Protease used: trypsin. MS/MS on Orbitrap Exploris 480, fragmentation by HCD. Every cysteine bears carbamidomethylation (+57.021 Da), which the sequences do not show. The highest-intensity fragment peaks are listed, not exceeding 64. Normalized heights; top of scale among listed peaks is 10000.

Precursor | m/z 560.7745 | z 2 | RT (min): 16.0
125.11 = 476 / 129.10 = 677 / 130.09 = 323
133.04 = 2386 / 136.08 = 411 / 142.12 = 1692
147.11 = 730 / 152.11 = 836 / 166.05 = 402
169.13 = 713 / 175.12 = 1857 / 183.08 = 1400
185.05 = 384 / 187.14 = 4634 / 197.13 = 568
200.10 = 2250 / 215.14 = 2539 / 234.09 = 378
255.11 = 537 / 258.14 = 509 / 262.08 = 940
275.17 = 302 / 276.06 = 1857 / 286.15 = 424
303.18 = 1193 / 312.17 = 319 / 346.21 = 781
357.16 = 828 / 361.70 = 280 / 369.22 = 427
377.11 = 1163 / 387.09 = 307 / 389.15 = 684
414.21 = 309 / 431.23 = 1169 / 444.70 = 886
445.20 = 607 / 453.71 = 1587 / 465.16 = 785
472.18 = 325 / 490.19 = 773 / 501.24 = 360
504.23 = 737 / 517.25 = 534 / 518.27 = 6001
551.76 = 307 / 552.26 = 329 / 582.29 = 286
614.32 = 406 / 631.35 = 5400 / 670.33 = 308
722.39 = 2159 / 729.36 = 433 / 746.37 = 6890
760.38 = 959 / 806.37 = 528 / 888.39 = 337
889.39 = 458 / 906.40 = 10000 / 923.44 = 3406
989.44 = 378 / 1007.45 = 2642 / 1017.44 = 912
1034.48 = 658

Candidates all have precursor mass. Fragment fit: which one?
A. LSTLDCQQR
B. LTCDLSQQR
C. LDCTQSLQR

Selected: B, LTCDLSQQR.

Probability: 99%
Ion assignments:
  175.12 y1
  303.18 y2
  431.23 y3
  518.27 y4
  631.35 y5
  746.37 y6
  906.40 y7
  453.71 y7^2+
  1007.45 y8
  504.23 y8^2+
  215.14 b2
  490.19 b4
  286.15 y2-17
  414.21 y3-17
  501.24 y4-17
  614.32 y5-17
  888.39 y7-18
  889.39 y7-17
  444.70 y7-18^2+
  445.20 y7-17^2+
  989.44 y8-18
  197.13 b2-18
  357.16 b3-18
  472.18 b4-18
  187.14 a2
  551.76 precursor-18^2+
  234.09 internal-TC-28
  262.08 internal-TC
  276.06 internal-CD
  377.11 internal-TCD
  389.15 internal-CDL
  133.04 C(cam) immonium
  552.26 precursor-18^2+ isotope